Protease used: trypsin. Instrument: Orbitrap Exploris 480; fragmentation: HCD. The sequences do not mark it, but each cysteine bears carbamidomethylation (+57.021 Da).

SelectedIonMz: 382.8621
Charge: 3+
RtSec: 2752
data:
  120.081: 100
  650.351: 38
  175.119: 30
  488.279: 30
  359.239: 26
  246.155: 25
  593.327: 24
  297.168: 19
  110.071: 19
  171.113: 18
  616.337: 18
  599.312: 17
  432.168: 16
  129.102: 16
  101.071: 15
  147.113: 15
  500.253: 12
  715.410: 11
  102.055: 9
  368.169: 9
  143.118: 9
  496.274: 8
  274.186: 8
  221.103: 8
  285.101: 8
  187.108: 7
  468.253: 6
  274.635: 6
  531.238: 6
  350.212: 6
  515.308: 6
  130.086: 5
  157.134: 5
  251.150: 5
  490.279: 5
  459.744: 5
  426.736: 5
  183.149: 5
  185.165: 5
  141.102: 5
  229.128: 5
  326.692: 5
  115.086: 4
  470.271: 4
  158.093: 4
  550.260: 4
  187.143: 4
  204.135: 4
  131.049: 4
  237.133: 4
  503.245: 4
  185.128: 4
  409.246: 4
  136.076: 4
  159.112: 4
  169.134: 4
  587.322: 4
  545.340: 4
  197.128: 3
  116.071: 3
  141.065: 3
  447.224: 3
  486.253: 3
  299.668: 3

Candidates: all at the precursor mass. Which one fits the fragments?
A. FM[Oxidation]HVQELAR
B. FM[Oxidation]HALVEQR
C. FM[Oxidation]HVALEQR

FM[Oxidation]HVQELAR, choice A. b and y ion matches: 10 for A, 5 for B and 7 for C.

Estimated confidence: confident
Marked peaks: 101.07: immonium Q; 102.06: immonium E; 110.07: immonium H; 120.08: immonium F; 157.13: int. LA-28; 158.09: y1-17; 175.12: y1; 185.13: int. LA; 229.13: y2-17; 237.13: int. HV; 246.16: y2; 285.10: int. M[Oxidation]H; 299.67: y5-18^2; 359.24: y3; 368.17: b3-64; 426.74: y7^2; 432.17: b3; 468.25: y8-64^2; 470.27: y4-18; 488.28: y4; 500.25: y8^2; 503.25: a4; 531.24: b4; 599.31: y5-17; 616.34: y5; 715.41: y6